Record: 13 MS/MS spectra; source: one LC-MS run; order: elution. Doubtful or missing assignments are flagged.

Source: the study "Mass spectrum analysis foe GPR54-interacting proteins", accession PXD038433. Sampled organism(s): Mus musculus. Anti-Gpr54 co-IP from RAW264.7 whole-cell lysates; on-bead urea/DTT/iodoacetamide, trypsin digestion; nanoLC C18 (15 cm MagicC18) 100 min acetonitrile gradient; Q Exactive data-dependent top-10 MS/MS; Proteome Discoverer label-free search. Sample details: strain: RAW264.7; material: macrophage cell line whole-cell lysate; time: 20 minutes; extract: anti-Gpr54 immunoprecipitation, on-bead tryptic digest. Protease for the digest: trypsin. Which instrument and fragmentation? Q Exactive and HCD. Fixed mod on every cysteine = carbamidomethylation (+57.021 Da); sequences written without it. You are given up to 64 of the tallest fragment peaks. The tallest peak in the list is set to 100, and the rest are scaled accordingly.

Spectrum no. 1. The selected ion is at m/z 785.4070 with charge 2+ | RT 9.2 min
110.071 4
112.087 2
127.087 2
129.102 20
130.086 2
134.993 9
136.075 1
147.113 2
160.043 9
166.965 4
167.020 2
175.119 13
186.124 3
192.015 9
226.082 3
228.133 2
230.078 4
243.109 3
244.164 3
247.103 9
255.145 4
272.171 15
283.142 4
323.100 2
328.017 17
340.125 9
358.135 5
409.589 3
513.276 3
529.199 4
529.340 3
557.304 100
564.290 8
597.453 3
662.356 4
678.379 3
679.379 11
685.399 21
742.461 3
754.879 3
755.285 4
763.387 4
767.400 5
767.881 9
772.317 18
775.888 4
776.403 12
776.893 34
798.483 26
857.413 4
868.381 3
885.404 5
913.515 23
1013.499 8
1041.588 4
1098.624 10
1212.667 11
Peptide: (+27.99)-SNQNGKDLKPSTPR (fairly high, 85%)
Explained peaks: 175.119 = y1, 272.171 = y2, 557.304 = y5, 685.399 = y6, 798.483 = y7, 913.515 = y8, 1098.624 = y10, 1212.667 = y11, 230.078 = b2, 358.135 = b3, 529.199 = b5, 772.317 = b7, 885.404 = b8, 1013.499 = b9, 255.145 = y2-NH3, 662.356 = y12-NH3++, 340.125 = b3-H2O, 755.285 = b7-NH3, 868.381 = b8-NH3, 857.413 = a8, 776.403 = p-H2O++, 776.893 = p-NH3++, 186.124 = internal GK, 243.109 = internal NQ, 112.087 = imm. R-NH3

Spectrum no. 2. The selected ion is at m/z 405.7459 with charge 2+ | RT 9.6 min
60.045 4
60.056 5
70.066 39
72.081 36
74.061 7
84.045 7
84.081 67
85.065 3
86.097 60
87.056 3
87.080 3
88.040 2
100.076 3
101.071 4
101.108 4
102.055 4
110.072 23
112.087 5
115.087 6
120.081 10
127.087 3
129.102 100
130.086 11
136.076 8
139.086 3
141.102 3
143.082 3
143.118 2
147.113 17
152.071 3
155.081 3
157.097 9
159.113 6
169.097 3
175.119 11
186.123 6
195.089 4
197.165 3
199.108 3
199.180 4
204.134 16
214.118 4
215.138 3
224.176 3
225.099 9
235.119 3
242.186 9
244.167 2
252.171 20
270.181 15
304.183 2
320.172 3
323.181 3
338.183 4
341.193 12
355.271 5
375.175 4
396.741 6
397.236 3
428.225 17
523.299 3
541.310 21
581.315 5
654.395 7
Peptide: (+27.99)-KLLSHGK (medium, 65%); alternatively K(+27.99)LLSHGK (very low, 25%)
Explained peaks (first sequence): 147.113 = y1, 204.134 = y2, 341.193 = y3, 428.225 = y4, 541.310 = y5, 654.395 = y6, 157.097 = b1, 270.181 = b2, 304.183 = b5++, 130.086 = y1-NH3, 186.123 = y2-H2O, 323.181 = y3-H2O, 523.299 = y5-H2O, 252.171 = b2-H2O, 129.102 = a1, 242.186 = a2, 355.271 = a3, 396.741 = p-H2O++, 397.236 = p-NH3++, 195.089 = internal HG, 225.099 = internal SH, 320.172 = internal LSH-H2O, 338.183 = internal LSH, 60.045 = imm. S, 84.081 = imm. K-NH3, 86.097 = imm. L/I, 101.108 = imm. K, 110.072 = imm. H

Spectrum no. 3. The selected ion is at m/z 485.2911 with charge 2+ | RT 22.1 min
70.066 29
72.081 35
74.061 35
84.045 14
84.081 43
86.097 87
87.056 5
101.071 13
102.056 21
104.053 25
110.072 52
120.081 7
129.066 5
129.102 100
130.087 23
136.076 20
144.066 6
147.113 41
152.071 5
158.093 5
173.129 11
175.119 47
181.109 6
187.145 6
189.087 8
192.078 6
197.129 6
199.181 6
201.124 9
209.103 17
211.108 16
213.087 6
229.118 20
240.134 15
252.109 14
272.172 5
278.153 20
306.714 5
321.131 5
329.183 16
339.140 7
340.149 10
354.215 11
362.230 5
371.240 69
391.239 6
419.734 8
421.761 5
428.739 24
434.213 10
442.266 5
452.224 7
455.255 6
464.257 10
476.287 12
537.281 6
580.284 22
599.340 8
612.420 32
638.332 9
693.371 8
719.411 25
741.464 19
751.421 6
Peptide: (+27.99)-VTEKIPVR (fairly high, 90%)
Explained peaks: 175.119 = y1, 371.240 = y3, 612.420 = y5, 306.714 = y5++, 741.464 = y6, 421.761 = y7++, 229.118 = b2, 599.340 = b5, 158.093 = y1-NH3, 354.215 = y3-NH3, 362.230 = y6-H2O++, 211.108 = b2-H2O, 340.149 = b3-H2O, 201.124 = a2, 476.287 = p-H2O++, 70.066 = imm. P, 72.081 = imm. V, 74.061 = imm. T, 84.045 = imm. E-H2O, 84.081 = imm. K-NH3, 86.097 = imm. L/I, 102.056 = imm. E

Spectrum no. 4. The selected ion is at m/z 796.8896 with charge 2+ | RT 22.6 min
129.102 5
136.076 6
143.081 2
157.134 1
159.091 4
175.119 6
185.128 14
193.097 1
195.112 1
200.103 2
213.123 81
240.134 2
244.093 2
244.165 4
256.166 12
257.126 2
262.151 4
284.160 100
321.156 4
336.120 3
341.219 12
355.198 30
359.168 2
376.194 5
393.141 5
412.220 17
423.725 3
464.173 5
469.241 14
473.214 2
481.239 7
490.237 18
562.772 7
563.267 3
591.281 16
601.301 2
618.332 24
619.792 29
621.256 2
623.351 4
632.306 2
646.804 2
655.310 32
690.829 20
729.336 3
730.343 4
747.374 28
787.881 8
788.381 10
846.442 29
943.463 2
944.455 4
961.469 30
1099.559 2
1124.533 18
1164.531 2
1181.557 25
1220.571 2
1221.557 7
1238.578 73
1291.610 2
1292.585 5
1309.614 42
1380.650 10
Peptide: (+27.99)-ALAAGGYDVEKNNSR (fairly high, 90%)
Explained peaks: 175.119 = y1, 262.151 = y2, 376.194 = y3, 490.237 = y4, 618.332 = y5, 747.374 = y6, 846.442 = y7, 423.725 = y7++, 961.469 = y8, 481.239 = y8++, 1124.533 = y9, 562.772 = y9++, 1181.557 = y10, 591.281 = y10++, 1238.578 = y11, 619.792 = y11++, 1309.614 = y12, 655.310 = y12++, 1380.650 = y13, 690.829 = y13++, 213.123 = b2, 284.160 = b3, 355.198 = b4, 412.220 = b5, 469.241 = b6, 632.306 = b7, 359.168 = y3-NH3, 473.214 = y4-NH3, 601.301 = y5-NH3, 730.343 = y6-NH3, 943.463 = y8-H2O, 1164.531 = y10-NH3, 1220.571 = y11-H2O, 1221.557 = y11-NH3, 1291.610 = y12-H2O, 1292.585 = y12-NH3, 646.804 = y12-NH3++, 195.112 = b2-H2O, 185.128 = a2, 256.166 = a3, 787.881 = p-H2O++, 788.381 = p-NH3++, 143.081 = internal AA, 200.103 = internal AAG, 257.126 = internal AAGG, 336.120 = internal GYD, 393.141 = internal GGYD, 136.076 = imm. Y

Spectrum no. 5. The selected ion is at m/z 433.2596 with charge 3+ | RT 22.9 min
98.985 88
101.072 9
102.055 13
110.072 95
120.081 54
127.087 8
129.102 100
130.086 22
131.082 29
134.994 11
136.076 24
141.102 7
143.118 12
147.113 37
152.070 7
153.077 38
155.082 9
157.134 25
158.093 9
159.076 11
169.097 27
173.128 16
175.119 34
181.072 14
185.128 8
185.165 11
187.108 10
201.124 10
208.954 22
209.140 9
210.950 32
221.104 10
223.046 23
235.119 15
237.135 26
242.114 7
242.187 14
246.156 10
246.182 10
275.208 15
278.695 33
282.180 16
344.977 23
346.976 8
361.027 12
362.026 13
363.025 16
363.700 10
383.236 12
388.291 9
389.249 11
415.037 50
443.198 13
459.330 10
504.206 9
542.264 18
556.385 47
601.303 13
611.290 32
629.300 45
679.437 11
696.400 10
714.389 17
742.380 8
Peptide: unidentified

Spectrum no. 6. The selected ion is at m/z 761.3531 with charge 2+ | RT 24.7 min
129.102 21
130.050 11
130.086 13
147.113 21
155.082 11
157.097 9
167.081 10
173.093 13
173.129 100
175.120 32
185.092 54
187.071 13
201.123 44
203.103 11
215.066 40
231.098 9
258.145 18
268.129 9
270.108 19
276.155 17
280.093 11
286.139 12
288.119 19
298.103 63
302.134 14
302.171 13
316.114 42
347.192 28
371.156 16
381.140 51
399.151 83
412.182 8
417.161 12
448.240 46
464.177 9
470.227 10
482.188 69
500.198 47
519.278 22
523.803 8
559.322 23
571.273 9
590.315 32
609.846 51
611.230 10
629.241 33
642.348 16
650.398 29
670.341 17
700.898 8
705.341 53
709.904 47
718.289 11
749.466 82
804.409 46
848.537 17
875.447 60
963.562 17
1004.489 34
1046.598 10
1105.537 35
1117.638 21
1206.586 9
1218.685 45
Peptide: (+27.99)-GETTTEAVDAATAEK (fairly high, 85%)
Explained peaks: 147.113 = y1, 276.155 = y2, 347.192 = y3, 448.240 = y4, 519.278 = y5, 590.315 = y6, 705.341 = y7, 804.409 = y8, 875.447 = y9, 1004.489 = y10, 1105.537 = y11, 1206.586 = y12, 215.066 = b2, 316.114 = b3, 417.161 = b4, 718.289 = b7, 129.102 = y1-H2O, 130.086 = y1-NH3, 258.145 = y2-H2O, 298.103 = b3-H2O, 399.151 = b4-H2O, 500.198 = b5-H2O, 629.241 = b6-H2O, 187.071 = a2, 288.119 = a3, 155.082 = internal AT-H2O, 173.093 = internal AT, 185.092 = internal TT-H2O, 203.103 = internal TT, 231.098 = internal ET, 286.139 = internal AVD, 302.134 = internal TEA

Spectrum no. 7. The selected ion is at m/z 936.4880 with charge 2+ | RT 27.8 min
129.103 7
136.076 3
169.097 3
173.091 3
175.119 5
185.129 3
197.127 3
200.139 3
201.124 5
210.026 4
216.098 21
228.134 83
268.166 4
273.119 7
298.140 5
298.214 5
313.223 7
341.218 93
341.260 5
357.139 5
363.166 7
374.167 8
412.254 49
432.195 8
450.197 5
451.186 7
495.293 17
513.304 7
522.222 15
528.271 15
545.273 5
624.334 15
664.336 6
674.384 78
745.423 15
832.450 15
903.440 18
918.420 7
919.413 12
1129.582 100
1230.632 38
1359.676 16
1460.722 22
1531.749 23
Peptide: (+43.01)-ALLATETPEASAPGTSGKK (fairly high, 85%)
Explained peaks: 674.384 = y7, 745.423 = y8, 832.450 = y9, 1129.582 = y12, 1230.632 = y13, 1359.676 = y14, 1460.722 = y15, 1531.749 = y16, 228.134 = b2, 341.218 = b3, 412.254 = b4, 513.304 = b5, 129.103 = y1-H2O, 495.293 = b5-H2O, 624.334 = b6-H2O, 200.139 = a2, 313.223 = a3, 169.097 = internal AP, 173.091 = internal AT, 185.129 = internal LA, 298.140 = internal PEA, 298.214 = internal LLA

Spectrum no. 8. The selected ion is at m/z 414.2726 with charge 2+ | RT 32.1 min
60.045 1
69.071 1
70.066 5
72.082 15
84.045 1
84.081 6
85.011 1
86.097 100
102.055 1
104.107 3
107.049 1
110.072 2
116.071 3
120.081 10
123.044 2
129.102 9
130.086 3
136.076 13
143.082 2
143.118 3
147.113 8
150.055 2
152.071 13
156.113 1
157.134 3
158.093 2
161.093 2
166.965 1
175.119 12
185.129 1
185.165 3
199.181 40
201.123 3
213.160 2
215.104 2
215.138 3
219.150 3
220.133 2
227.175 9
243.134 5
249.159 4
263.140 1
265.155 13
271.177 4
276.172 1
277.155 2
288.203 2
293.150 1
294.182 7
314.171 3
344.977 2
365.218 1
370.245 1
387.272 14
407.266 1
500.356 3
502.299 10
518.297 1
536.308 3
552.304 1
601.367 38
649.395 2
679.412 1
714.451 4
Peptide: LIVDVIR (fairly high, 90%)
Explained peaks: 175.119 = y1, 288.203 = y2, 387.272 = y3, 502.299 = y4, 601.367 = y5, 714.451 = y6, 227.175 = b2, 158.093 = y1-NH3, 271.177 = y2-NH3, 370.245 = y3-NH3, 199.181 = a2, 185.165 = internal IV-CO, 213.160 = internal IV, 215.104 = internal VD, 314.171 = internal VDV, 72.082 = imm. V, 86.097 = imm. L/I

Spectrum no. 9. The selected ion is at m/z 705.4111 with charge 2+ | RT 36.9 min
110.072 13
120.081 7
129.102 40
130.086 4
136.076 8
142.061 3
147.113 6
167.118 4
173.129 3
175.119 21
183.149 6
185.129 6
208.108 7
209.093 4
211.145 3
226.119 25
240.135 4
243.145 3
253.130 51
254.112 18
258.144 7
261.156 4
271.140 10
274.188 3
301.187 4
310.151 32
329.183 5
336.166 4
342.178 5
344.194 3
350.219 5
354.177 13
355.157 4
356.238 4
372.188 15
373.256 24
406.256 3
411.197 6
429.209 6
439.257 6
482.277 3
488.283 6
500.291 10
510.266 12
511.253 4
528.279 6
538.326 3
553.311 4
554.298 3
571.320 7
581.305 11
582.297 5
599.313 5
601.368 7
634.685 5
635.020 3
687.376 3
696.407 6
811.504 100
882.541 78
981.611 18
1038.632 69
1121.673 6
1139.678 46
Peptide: (+27.99)-NKTGVAPIIDVVR (medium, 75%); alternatively NK(+27.99)TGVAPIIDVVR (very low, 10%)
Explained peaks (first sequence): 175.119 = y1, 274.188 = y2, 373.256 = y3, 488.283 = y4, 601.368 = y5, 811.504 = y7, 406.256 = y7++, 882.541 = y8, 981.611 = y9, 1038.632 = y10, 1139.678 = y11, 271.140 = b2, 372.188 = b3, 429.209 = b4, 528.279 = b5, 599.313 = b6, 1121.673 = y11-H2O, 253.130 = b2-H2O, 254.112 = b2-NH3, 354.177 = b3-H2O, 355.157 = b3-NH3, 411.197 = b4-H2O, 510.266 = b5-H2O, 511.253 = b5-NH3, 581.305 = b6-H2O, 243.145 = a2, 344.194 = a3, 571.320 = a6, 696.407 = p-H2O++, 183.149 = internal PI-CO, 211.145 = internal PI, 240.135 = internal TGV-H2O, 258.144 = internal TGV, 329.183 = internal TGVA, 439.257 = internal PIID, 538.326 = internal PIIDV

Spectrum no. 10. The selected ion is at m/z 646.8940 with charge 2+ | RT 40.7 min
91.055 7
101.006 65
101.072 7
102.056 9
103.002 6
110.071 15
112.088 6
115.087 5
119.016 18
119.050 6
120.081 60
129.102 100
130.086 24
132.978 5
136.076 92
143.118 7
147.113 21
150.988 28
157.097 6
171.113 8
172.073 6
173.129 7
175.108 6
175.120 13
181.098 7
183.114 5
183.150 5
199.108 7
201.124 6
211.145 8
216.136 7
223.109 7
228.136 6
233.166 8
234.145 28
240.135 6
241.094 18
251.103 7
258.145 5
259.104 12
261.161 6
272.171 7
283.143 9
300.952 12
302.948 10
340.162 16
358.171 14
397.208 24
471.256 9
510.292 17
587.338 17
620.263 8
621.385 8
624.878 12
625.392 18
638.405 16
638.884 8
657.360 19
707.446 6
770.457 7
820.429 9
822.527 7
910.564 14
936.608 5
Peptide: (+43.01)-GASVLALPLRPR (very low, 35%)
Explained peaks: 175.120 = y1, 272.171 = y2, 638.405 = y5, 822.527 = y7, 172.073 = b2, 259.104 = b3, 358.171 = b4, 471.256 = b5, 621.385 = y5-NH3, 241.094 = b3-H2O, 340.162 = b4-H2O, 112.088 = imm. R-NH3

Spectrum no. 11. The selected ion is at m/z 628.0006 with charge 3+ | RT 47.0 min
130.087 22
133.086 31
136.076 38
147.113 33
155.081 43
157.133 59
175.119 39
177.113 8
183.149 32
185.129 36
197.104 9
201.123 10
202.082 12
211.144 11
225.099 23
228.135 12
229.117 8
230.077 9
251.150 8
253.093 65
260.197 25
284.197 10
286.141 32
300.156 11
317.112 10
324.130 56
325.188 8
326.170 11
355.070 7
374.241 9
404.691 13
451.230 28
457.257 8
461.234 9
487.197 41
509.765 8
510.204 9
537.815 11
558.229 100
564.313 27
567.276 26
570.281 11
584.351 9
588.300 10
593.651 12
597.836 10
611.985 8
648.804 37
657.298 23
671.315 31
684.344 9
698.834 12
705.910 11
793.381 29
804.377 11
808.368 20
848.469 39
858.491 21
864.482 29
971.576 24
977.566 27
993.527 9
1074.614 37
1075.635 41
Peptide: (+27.99)-SHAYAIHPLDYVLNLK (fairly high, 85%)
Explained peaks: 147.113 = y1, 260.197 = y2, 374.241 = y3, 864.482 = y7, 977.566 = y8, 1074.614 = y9, 537.815 = y9++, 253.093 = b2, 324.130 = b3, 487.197 = b4, 558.229 = b5, 671.315 = b6, 808.368 = b7, 404.691 = b7++, 567.276 = b10++, 648.804 = b11++, 130.087 = y1-NH3, 225.099 = a2, 157.133 = internal AI-CO, 183.149 = internal PL-CO, 185.129 = internal AI, 201.123 = internal LD-CO, 211.144 = internal PL, 228.135 = internal LN, 229.117 = internal LD, 251.150 = internal IH, 326.170 = internal PLD, 588.300 = internal PLDYV, 136.076 = imm. Y

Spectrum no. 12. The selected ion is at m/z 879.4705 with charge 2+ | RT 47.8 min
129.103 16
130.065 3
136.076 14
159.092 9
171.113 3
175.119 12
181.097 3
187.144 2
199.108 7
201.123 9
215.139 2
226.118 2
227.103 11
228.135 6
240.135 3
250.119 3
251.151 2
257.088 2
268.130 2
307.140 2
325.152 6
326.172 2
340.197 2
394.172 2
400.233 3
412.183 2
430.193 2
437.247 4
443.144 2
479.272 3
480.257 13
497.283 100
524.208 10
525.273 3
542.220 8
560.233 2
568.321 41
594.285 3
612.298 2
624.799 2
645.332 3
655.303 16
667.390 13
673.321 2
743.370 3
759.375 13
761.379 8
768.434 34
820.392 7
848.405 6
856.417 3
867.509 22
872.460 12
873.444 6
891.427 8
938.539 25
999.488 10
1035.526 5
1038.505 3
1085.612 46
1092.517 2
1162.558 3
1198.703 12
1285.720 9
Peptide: (+43.01)-SSGPTSLFAVTVAPPGAR (fairly high, 85%)
Explained peaks: 175.119 = y1, 400.233 = y4, 497.283 = y5, 568.321 = y6, 667.390 = y7, 768.434 = y8, 867.509 = y9, 938.539 = y10, 1085.612 = y11, 1198.703 = y12, 1285.720 = y13, 560.233 = b6, 673.321 = b7, 820.392 = b8, 891.427 = b9, 480.257 = y5-NH3, 257.088 = b3-H2O, 542.220 = b6-H2O, 655.303 = b7-H2O, 171.113 = internal AV, 181.097 = internal PT-H2O, 199.108 = internal PT, 201.123 = internal SL, 226.118 = internal PGA

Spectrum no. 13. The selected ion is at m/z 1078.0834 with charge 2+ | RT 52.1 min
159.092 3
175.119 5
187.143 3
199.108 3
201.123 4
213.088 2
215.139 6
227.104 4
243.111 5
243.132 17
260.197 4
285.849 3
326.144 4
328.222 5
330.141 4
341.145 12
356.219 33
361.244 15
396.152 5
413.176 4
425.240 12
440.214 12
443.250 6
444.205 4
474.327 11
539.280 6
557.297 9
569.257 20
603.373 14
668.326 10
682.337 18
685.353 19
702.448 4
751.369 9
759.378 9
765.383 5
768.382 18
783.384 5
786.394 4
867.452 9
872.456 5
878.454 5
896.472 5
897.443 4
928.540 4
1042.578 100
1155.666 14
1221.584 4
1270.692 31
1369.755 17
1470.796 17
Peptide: (+27.99)-TILSNQTVDIPENVEITLK (medium, 75%)
Explained peaks: 260.197 = y2, 361.244 = y3, 474.327 = y4, 603.373 = y5, 702.448 = y6, 1042.578 = y9, 1155.666 = y10, 1270.692 = y11, 1369.755 = y12, 1470.796 = y13, 243.132 = b2, 356.219 = b3, 443.250 = b4, 557.297 = b5, 685.353 = b6, 786.394 = b7, 425.240 = b4-H2O, 539.280 = b5-H2O, 668.326 = b6-NH3, 768.382 = b7-H2O, 867.452 = b8-H2O, 215.139 = a2, 328.222 = a3, 199.108 = internal PE-CO, 201.123 = internal LS, 227.104 = internal PE, 243.111 = internal NQ, 330.141 = internal SNQ, 341.145 = internal PEN, 440.214 = internal PENV, 444.205 = internal QTVD, 569.257 = internal PENVE, 682.337 = internal PENVEI